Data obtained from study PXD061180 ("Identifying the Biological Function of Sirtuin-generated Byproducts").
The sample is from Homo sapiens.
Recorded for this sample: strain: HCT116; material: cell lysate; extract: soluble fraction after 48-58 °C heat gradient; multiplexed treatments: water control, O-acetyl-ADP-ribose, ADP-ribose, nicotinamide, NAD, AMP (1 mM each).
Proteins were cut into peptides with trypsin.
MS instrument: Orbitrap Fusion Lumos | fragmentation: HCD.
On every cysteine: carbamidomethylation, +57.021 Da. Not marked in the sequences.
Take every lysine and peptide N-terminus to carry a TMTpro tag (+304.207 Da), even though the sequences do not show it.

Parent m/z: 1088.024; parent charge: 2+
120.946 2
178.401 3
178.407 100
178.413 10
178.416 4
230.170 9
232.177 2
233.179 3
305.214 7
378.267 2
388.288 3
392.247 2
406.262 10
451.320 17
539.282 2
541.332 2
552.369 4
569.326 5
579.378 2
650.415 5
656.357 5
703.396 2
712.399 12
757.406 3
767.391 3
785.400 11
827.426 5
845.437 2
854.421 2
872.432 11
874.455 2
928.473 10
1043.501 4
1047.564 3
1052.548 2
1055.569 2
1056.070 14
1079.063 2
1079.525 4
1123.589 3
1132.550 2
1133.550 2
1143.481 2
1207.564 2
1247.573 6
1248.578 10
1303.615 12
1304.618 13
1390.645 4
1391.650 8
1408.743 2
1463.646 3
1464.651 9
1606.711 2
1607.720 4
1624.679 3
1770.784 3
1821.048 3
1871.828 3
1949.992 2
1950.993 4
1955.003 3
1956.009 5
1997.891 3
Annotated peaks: 305.214 -> cleaved tag | 378.267 -> a1 | 406.262 -> b1 | 451.320 -> y1 | 541.332 -> a2 | 552.369 -> y2 | 569.326 -> b2 | 656.357 -> b3 | 712.399 -> y3 | 757.406 -> a4 | 767.391 -> b4-18 | 785.400 -> b4 | 827.426 -> y4 | 854.421 -> b5-18 | 872.432 -> b5 | 928.473 -> y5 | 1043.501 -> y6 | 1132.550 -> b7 | 1133.550 -> b7 13C | 1247.573 -> b8 | 1303.615 -> y8 | 1304.618 -> y8 13C | 1390.645 -> y9 | 1463.646 -> b10 | 1606.711 -> y11 | 1607.720 -> y11 13C
Putative peptide: TYSESPYDTDCTK - 99%
Matched intensity: 40%
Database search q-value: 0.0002
Taxon: Homo sapiens
Observed mass: 2174.033 Da